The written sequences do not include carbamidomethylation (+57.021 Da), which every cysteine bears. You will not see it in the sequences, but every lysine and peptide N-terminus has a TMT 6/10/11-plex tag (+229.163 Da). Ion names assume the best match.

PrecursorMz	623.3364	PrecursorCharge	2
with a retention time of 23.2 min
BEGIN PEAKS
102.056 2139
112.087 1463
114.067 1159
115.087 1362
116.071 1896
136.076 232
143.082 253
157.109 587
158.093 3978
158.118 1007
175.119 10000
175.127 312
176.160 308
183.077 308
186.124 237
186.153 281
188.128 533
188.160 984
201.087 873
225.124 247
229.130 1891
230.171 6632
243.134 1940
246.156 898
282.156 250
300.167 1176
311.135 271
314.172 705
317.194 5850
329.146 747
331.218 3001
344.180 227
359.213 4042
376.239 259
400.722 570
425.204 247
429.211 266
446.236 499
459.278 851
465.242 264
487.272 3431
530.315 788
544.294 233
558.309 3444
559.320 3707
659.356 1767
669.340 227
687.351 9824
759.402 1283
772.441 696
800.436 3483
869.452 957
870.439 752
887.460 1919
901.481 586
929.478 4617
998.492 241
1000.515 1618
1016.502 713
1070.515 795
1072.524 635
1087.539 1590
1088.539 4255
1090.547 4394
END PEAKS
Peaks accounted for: {"175.119": "y1", "246.156": "y2", "317.194": "y3", "446.236": "y4", "559.320": "y5", "759.402": "y7", "887.460": "y8", "359.213": "b1", "487.272": "b2", "558.309": "b3", "687.351": "b4", "800.436": "b5", "929.478": "b6", "1000.515": "b7", "157.109": "y1-H2O", "158.093": "y1-NH3", "229.130": "y2-NH3", "300.167": "y3-NH3", "429.211": "y4-NH3", "869.452": "y8-H2O", "870.439": "y8-NH3", "669.340": "b4-H2O", "331.218": "a1", "459.278": "a2", "530.315": "a3", "659.356": "a4", "772.441": "a5", "901.481": "a6", "115.087": "int. AA-CO", "143.082": "int. AA", "183.077": "int. AE-H2O", "201.087": "int. AE", "225.124": "int. EL-H2O", "243.134": "int. EL", "311.135": "int. QAE-H2O", "314.172": "int. AEL", "329.146": "int. QAE", "102.056": "imm(E)", "112.087": "imm(R-NH3)", "230.171": "tag ion"}
Best hit: EQAELEAAR
Certainty: confident, 99%
Modifications: only the fixed ones
Chemical formula: C49[13C]4H89N14[15N]O19
Calculated mass: 1244.6564 Da
Mass error: +1.5 ppm
Intensity explained: 80%
Backbone bonds with an ion: 8 of 8
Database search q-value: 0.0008
Order not shown by the fragments: none

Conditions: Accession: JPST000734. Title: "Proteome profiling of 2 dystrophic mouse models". In terms of species, the sample is from Mus musculus. Experimental condition: strain: C57BL/6 background; material: tibialis anterior muscle; health: mixed: healthy and Duchenne muscular dystrophy models; time: 80 weeks of age; multiplexed genotypes: wild type, mdx, mdx52 (3 mice each); fraction: IEF fraction 29. The sample was digested using trypsin. Fragmentation: HCD; instrument: Q Exactive.